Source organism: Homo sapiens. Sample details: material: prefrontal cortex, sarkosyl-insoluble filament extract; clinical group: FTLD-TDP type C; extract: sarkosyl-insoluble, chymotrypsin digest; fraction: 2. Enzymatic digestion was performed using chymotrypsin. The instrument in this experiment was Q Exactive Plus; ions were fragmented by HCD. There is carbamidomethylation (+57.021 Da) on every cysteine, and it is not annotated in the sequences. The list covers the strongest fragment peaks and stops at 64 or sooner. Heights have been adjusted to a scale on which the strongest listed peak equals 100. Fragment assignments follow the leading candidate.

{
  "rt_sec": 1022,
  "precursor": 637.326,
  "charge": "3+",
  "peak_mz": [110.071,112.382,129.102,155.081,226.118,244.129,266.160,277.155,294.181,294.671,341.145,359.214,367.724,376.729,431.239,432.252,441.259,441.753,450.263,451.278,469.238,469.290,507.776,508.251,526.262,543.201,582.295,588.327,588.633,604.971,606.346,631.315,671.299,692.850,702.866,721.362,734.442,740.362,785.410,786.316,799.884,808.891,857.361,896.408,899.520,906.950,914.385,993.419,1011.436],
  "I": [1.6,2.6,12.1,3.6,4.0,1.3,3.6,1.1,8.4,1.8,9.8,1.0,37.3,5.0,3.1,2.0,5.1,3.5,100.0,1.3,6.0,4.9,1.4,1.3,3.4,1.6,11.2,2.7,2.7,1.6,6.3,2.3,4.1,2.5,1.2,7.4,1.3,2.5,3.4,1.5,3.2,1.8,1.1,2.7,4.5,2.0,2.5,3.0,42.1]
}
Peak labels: 294.181 (y2 +KF), 431.239 (y3 +H), 899.520 (y7), 450.263 (y7++), 507.776 (y8++ +D), 692.850 (y12++), 721.362 (y13++ +G), 785.410 (y14++ +K), 906.950 (y17++ +GAD), 604.971 (y17+++), 155.081 (b2 +PG), 226.118 (b3 +A), 341.145 (b4 +D), 469.238 (b5 +K), 526.262 (b6 +G), 896.408 (b10), 1011.436 (b11 +D), 740.362 (b15++), 808.891 (b16++ +H), 277.155 (y2-NH3), 441.259 (y7-H2O++), 441.753 (y7-NH3++), 508.251 (b6-H2O), 993.419 (b11-H2O), 799.884 (b16-H2O++), 631.315 (precursor-H2O+++), 244.129 (int. DK), 266.160 (int. KH), 469.290 (int. PRSK), 606.346 (int. PRSKH), 734.442 (int. PRSKHK), 110.071 (H immonium)
Candidate: PGADKGPASDDPRSKHKF [probable]
Matched intensity: 73% | Backbone bonds with an ion: 10 of 17 | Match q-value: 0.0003 | Protein: Protein kinase C beta type (PRKCB, P05771) | Organism: Homo sapiens | Neutral mass: 1908.956 Da | Cleavage: one end was not made by the enzyme | Residues the ladder does not order: P7-D10, P12-K15, K17-F18